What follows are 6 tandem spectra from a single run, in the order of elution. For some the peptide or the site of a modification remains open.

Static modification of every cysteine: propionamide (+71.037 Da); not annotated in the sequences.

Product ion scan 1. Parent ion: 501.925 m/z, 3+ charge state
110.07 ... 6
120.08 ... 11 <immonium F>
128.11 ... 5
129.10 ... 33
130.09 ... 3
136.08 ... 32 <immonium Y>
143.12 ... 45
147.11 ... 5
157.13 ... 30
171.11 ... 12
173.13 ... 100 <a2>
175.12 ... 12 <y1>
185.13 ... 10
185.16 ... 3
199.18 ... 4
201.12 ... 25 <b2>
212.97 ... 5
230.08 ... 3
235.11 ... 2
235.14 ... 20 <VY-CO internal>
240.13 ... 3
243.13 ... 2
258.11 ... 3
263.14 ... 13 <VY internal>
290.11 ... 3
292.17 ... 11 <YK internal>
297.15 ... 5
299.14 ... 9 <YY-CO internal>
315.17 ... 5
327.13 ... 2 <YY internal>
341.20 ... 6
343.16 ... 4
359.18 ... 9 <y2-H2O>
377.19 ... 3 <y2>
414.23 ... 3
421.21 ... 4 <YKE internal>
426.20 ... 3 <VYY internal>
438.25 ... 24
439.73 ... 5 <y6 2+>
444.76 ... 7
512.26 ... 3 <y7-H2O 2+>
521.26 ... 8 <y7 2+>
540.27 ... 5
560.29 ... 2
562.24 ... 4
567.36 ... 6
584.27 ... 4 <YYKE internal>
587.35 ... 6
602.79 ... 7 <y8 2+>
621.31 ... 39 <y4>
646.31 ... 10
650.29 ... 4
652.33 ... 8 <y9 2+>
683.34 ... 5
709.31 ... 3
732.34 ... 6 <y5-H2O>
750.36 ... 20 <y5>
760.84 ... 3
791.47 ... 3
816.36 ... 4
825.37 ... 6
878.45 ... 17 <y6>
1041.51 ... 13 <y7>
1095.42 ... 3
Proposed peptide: SIVYYKEPFW(ox)R (prob. 90%)
Backbone bonds with an ion: 8 of 10 | Protein's organism: Bos taurus

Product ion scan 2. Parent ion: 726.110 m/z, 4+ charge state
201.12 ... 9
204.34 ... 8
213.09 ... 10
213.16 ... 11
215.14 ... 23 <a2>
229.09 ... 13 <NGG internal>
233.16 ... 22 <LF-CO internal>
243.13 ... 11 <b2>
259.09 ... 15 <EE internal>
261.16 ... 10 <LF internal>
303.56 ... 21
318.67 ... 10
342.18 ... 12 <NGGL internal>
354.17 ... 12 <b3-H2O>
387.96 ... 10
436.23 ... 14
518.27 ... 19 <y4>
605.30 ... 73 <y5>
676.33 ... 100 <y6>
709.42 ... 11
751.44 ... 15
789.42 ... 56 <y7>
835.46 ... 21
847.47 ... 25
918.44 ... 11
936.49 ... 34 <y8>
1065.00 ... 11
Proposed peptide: ELEEETGLHTGWIQNGGLFIASSQQR isolated at M+1 (prob. 50%) or ELEEETGLHTGWIQN(deam)GGLFIASSQQR (prob. 5%)
Deamidation and a 13C precursor both add about 1 Da.

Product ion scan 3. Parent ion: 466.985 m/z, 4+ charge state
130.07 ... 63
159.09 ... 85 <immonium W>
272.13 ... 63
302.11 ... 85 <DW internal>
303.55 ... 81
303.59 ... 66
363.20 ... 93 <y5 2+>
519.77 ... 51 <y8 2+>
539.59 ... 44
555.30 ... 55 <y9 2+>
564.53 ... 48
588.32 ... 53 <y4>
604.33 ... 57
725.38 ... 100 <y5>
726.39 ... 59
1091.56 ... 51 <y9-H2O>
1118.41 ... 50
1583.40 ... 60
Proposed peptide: IDWDQPAEAIHNWIR isolated at M+1 (prob. 90%)
Backbone bonds with an ion: 4 of 14 | Protein's organism: Bos taurus

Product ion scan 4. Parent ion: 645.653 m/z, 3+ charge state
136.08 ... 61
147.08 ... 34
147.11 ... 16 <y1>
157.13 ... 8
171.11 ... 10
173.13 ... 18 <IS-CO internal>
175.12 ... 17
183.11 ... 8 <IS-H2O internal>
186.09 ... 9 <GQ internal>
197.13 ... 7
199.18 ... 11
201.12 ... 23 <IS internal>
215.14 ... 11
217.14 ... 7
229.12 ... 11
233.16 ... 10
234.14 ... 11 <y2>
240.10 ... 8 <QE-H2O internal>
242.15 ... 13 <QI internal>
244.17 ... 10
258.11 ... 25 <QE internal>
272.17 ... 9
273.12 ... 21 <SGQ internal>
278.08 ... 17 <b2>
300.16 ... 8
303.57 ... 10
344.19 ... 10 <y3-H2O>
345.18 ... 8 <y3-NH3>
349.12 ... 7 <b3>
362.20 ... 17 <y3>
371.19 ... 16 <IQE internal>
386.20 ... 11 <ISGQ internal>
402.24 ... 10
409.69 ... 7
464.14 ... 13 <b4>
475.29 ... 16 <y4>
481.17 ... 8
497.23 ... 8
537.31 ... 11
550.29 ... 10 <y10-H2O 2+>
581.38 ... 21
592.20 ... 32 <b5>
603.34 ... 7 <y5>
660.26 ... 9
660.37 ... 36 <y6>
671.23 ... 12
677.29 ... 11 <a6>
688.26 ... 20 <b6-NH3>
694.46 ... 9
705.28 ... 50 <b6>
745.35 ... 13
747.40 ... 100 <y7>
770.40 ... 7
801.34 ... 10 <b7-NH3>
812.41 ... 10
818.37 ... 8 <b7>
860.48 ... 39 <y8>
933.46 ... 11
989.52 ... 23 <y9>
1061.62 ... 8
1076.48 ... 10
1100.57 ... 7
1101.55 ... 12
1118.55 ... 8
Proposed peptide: NM(diox)ADQIIQEISGQIQSK (prob. 85%)
Backbone bonds with an ion: 15 of 16 | Protein's organism: Bos taurus

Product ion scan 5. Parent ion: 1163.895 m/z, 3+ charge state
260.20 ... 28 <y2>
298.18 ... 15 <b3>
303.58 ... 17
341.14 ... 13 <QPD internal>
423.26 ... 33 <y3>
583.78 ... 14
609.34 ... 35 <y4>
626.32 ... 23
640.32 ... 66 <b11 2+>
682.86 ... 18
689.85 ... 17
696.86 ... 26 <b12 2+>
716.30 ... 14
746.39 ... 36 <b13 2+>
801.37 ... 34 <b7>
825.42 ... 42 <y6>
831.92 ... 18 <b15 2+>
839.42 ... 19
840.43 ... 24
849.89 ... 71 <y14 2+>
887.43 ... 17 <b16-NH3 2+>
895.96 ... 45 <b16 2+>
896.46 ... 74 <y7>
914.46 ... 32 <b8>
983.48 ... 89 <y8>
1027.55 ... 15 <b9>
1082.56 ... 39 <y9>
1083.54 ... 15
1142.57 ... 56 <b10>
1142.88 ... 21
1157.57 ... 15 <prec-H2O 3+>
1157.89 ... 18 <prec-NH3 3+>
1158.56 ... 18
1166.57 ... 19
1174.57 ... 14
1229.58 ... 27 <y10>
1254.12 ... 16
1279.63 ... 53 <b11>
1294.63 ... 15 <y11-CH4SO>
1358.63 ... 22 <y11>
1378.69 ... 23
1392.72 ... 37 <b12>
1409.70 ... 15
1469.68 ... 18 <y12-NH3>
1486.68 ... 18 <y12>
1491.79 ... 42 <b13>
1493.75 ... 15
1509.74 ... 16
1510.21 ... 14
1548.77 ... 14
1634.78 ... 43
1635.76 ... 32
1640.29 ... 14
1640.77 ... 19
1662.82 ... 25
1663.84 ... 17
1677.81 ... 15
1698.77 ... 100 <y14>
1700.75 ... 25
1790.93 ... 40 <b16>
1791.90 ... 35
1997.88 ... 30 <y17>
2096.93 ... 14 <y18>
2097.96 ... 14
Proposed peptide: LPSCSLEIIDHIVGNQPDQEM(ox)VSASEWYLK isolated at M+1 (prob. 90%)
Backbone bonds with an ion: 20 of 29 | Protein's organism: Bos taurus

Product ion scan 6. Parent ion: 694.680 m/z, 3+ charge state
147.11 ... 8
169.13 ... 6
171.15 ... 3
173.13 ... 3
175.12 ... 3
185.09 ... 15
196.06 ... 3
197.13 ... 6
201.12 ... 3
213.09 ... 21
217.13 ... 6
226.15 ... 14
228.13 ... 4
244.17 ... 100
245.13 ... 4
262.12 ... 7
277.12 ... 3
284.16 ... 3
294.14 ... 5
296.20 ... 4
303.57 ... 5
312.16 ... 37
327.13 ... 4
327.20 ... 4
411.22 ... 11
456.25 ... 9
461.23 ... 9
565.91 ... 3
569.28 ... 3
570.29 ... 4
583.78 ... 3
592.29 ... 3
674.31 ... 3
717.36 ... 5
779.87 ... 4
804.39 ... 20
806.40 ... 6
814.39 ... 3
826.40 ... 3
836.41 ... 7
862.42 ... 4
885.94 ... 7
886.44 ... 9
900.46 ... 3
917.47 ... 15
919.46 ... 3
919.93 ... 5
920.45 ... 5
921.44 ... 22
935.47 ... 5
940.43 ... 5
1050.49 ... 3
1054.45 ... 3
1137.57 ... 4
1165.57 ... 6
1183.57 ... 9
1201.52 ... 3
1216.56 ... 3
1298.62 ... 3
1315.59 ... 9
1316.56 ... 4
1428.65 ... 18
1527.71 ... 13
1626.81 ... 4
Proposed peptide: unknown

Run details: The sample derives from Bos taurus. Recorded for this sample: strain: German Holstein; material: kidney cortex and medulla; medium: total mixed ration, 15% crude protein. Protein cleavage by trypsin. Source instrument: Q Exactive HF.